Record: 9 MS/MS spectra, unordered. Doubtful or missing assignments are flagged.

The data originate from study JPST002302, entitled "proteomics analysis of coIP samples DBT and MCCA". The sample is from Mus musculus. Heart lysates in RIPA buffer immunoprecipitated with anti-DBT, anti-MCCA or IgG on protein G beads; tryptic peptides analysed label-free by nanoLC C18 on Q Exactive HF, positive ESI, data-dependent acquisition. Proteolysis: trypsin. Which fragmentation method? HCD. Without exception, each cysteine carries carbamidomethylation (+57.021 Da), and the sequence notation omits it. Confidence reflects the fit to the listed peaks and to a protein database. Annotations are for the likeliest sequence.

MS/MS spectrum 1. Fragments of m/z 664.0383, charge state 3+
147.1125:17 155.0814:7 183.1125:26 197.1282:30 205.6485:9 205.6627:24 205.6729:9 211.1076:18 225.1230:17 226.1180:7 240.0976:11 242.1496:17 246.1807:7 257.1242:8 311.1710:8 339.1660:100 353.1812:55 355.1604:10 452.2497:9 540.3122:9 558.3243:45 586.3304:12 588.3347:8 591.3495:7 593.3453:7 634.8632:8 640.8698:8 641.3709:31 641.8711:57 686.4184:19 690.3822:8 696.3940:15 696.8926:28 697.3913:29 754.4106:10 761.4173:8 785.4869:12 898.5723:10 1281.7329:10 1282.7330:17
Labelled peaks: y1 +K (147.1125), y2 +V (246.1807), y6 (558.3243), y7 +K (686.4184), y8 +V (785.4869), y9 +L (898.5723), y12++ +GTE (593.3453), y13 +P (1282.7330), y13++ (641.8711), b2 +(-17.03)-QV (211.1076), b3 +Q (339.1660), b4 +L (452.2497), y6-H2O (540.3122), y14-H2O++ (696.8926), y14-NH3++ (697.3913), y15-NH3++ (761.4173), a2 (183.1125), a3 (311.1710), PG internal (155.0814), QP internal (226.1180), QL internal (242.1496), QQ internal (257.1242)
Plausible peptides:
  (-17.03)-QVQLQQPGTELVKPGASVK | 0.99
PTMs: cyclisation to pyroglutamate on the N-terminus; Elemental formula: C88H148N24O28; Mass error: +1.8 ppm; Residues whose order the peaks leave open: Q1-V2, G8-E10, P14-S17

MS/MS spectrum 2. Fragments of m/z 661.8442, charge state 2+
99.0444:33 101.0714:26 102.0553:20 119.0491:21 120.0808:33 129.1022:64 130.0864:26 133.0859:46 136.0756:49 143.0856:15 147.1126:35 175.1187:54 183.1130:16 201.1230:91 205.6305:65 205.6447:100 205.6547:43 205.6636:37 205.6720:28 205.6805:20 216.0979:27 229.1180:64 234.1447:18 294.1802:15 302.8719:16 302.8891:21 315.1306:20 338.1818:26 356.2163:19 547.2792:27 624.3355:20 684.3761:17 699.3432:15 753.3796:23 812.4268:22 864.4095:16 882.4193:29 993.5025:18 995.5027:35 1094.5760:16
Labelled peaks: y1 +K (147.1126), y2 +F (294.1802), y6 (624.3355), y7 +E (753.3796), y8 +E (882.4193), y9 +L (995.5027), y10 +V (1094.5760), b2 +EV (229.1180), y1-H2O (129.1022), y1-NH3 (130.0864), y8-H2O (864.4095), a1 (102.0553), a2 (201.1230), Imm-F (120.0808)
Plausible peptides:
  EVVLEEGTTAFK | 0.99
PTMs: none; Elemental formula: C59H95N13O21; Mass error: -2.0 ppm; Protein match: Platelet glycoprotein 4 (Cd36, Q08857); Residues whose order the peaks leave open: E1-V2, G7-A10

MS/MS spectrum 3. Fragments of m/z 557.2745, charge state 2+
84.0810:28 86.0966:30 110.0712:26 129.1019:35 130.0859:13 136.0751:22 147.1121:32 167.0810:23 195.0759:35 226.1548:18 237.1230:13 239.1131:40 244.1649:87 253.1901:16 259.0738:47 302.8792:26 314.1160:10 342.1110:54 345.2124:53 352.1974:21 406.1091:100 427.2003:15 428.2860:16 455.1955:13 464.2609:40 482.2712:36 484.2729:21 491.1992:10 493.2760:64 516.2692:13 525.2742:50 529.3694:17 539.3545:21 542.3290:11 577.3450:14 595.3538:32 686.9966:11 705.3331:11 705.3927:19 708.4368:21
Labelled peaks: y1 +K (147.1121), y2 +P (244.1649), y3 +T (345.2124), y4 +H (482.2712), y5 +I (595.3538), y6 +L (708.4368), b2 +(-17.03)-QM(+15.99) (259.0738), b3 +M(+15.99) (406.1091), y1-H2O (129.1019), y1-NH3 (130.0859), y2-H2O (226.1548), y4-H2O (464.2609), y5-H2O (577.3450), b2-CH4SO (195.0759), b3-CH4SO (342.1110), b4-CH4SO (455.1955), b6-CH4SO (705.3331), precursor-CH4SO++ (525.2742), HT internal (239.1131), IHT internal (352.1974), Imm-K-NH3 (84.0810), Imm-L/I (86.0966), Imm-H (110.0712)
Plausible peptides:
  (-17.03)-QM(+15.99)M(+15.99)LIHTPK | 0.99
PTMs: cyclisation to pyroglutamate on the N-terminus, oxidation on M2 and oxidation on M3; Elemental formula: C48H80N12O14S2; Mass error: -1.2 ppm; Residues whose order the peaks leave open: Q1-M2

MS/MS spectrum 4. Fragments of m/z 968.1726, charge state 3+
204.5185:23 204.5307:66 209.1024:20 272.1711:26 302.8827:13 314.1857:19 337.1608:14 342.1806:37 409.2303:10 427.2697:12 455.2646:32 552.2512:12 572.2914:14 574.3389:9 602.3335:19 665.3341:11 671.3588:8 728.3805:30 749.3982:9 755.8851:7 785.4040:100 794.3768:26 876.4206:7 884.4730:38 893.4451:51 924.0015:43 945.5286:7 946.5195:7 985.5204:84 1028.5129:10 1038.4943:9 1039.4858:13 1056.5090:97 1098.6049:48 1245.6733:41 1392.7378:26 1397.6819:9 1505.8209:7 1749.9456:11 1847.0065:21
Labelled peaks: y2 +PR (272.1711), y3 +H (409.2303), y4 +Y (572.2914), y5 +V (671.3588), y6 +G (728.3805), y7 +G (785.4040), y8 +V (884.4730), y9 +T (985.5204), y10 +L (1098.6049), y11 +F (1245.6733), y12 +F (1392.7378), y13 +L (1505.8209), y15 +PF (1749.9456), y16 +P (1847.0065), y16++ (924.0015), b2 +AH (209.1024), b3 +Q (337.1608), b5 +NT (552.2512), b6 +L (665.3341), b7 +E (794.3768), b8 +V (893.4451), b9 +Y (1056.5090), b12 +PPF (1397.6819), b13++ +L (755.8851), b8-NH3 (876.4206), b9-H2O (1038.4943), b9-NH3 (1039.4858), a9 (1028.5129), PPF internal (342.1806), PPFL internal (455.2646), PPFLF internal (602.3335), PPFLFF internal (749.3982)
Plausible peptides:
  AHQNTLEVYPPFLFFLTVGGVYHPR | 0.99
PTMs: none; Elemental formula: C140H200N34O34; Mass error: -0.2 ppm; Protein match: Glutathione S-transferase 3, mitochondrial (Mgst3, Q9CPU4); Residues whose order the peaks leave open: A1-H2, N4-T5, P11-F12, P24-R25

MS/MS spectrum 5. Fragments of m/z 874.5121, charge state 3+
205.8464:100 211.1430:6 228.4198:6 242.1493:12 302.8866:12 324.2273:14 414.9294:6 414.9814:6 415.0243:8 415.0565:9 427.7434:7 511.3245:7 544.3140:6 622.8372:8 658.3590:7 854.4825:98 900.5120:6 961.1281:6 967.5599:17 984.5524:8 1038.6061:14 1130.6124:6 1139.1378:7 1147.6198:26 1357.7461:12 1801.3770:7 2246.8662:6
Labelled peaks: y6 (544.3140), y7 +N (658.3590), y9 +PV (854.4825), y9++ (427.7434), y10 +I (967.5599), y11 +A (1038.6061), b3 +GAL (242.1493), b6 +VGL (511.3245), b11 (984.5524), b12 +Y (1147.6198), b14 +PI (1357.7461), PI internal (211.1430), PIL internal (324.2273)
Plausible peptides:
  GALVGLVM(+15.99)GGLYPILLAIPVNGGLAAR | 0.90
PTMs: oxidation on M8; Elemental formula: C121H205N31O31S; Mass error: +0.2 ppm; Protein match: Transmembrane protein 126A (Tmem126a, Q9D8Y1); Residues whose order the peaks leave open: G1-L3, V4-L6, V7-L11, P13-I14, P19-V20, G22-R27

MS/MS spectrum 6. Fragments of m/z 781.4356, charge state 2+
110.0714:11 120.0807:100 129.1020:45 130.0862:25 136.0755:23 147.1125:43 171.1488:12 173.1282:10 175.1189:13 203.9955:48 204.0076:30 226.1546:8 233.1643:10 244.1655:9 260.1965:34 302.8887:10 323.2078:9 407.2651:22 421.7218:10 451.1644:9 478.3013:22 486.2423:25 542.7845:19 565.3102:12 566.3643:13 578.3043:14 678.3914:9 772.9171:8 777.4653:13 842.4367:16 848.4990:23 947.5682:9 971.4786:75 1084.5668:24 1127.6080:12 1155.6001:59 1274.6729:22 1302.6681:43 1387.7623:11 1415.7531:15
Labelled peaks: y1 +K (147.1125), y2 +L (260.1965), y3 +F (407.2651), y4 +A (478.3013), b7 (842.4367), b7++ (421.7218), b8 +E (971.4786), b8++ (486.2423), b9 +I (1084.5668), b9++ (542.7845), b10 +A (1155.6001), b10++ (578.3043), b11 +F (1302.6681), b12 +L (1415.7531), y1-H2O (129.1020), y1-NH3 (130.0862), y11-H2O (1274.6729), a10 (1127.6080), a12 (1387.7623), precursor-NH3++ (772.9171), Imm-F (120.0807)
Plausible peptides:
  RIESLNEEIAFLK | 0.99
PTMs: none; Elemental formula: C70H116N18O22; Mass error: +3.5 ppm; Protein match: Desmin (Des, P31001); Residues whose order the peaks leave open: R1-E7

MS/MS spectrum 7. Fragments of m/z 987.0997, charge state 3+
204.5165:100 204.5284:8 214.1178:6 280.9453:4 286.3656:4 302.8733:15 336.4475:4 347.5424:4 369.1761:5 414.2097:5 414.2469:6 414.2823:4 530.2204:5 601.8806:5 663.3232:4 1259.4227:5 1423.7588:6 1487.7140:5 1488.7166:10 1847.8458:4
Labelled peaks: no ion series assigned
Plausible peptides: not identified

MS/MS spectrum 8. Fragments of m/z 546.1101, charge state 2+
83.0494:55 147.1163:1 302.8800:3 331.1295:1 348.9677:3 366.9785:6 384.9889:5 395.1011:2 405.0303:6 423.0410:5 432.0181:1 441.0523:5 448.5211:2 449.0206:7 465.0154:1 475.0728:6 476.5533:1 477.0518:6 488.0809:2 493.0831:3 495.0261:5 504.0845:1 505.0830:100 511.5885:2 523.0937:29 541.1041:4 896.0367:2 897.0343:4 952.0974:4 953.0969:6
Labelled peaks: no ion series assigned
Plausible peptides: no reliable match

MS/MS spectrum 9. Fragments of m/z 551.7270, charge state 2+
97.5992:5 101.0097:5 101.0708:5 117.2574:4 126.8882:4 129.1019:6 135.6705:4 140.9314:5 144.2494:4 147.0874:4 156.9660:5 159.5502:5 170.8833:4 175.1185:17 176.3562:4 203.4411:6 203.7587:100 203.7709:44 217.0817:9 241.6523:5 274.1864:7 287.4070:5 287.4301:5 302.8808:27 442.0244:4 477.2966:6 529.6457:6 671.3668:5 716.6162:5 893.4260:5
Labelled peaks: no ion series assigned
Plausible peptides: unknown